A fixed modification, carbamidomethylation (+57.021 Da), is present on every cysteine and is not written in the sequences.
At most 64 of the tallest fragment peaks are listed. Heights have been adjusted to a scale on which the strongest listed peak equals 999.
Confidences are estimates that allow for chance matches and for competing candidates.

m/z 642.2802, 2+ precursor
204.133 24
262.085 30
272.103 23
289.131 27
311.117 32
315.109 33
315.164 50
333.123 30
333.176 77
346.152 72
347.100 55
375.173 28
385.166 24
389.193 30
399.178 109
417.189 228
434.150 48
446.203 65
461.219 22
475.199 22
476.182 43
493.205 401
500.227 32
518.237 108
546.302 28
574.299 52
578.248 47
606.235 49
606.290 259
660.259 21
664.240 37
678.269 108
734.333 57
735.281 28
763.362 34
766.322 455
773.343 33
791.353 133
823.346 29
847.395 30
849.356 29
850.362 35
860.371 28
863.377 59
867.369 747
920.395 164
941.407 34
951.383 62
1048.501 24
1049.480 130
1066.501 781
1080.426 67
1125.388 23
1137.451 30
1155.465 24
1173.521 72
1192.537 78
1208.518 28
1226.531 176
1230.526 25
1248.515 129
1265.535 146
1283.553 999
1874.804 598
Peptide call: GCKATCLCEGK
Probability: 99%
Could also be: none
Modifications: only the fixed ones
Elemental formula: C49H86N16O18S3
Precursor mass error: -0.8 ppm
Explained intensity: 77%
Bond coverage: 10 of 10
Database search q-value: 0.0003
Taxon: Mus musculus
Observed mass: 1282.546 Da
Order not shown by the fragments: none
Peaks accounted for: 204.133: y2, 262.085: TC internal, 289.131: CK internal, 315.109: ATC-H2O internal, 315.164: y3-H2O, 333.123: ATC internal, 333.176: y3, 346.152: b3, 347.100: CEG internal, 389.193: a4, 399.178: b4-H2O, 417.189: b4, 434.150: CLC internal, 446.203: ATCL internal, 461.219: CKAT internal, 475.199: y4-H2O, 476.182: y4-NH3, 493.205: y4, 500.227: b5-H2O, 518.237: b5, 606.290: y5, 660.259: b6-H2O, 678.269: b6, 763.362: a7, 766.322: y6, 773.343: b7-H2O, 791.353: b7, 849.356: y7-H2O, 867.369: y7, 920.395: y8-H2O, 951.383: b8, 1049.480: y9-NH3, 1066.501: y9, 1080.426: b9, 1137.451: b10, 1208.518: y10-H2O, 1226.531: y10, 1283.553: p

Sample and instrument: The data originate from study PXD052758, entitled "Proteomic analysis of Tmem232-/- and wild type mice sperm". Organism of origin: Mus musculus. Sample conditions: material: sperm from caudal epididymis; time: 8 weeks old; multiplexed genotypes: Tmem232 knockout and wild type. The peptides result from digestion with trypsin. The instrument used was timsTOF Pro. These are deconvoluted peaks, so an ion of higher charge, the precursor included, can appear at its 1+ m/z.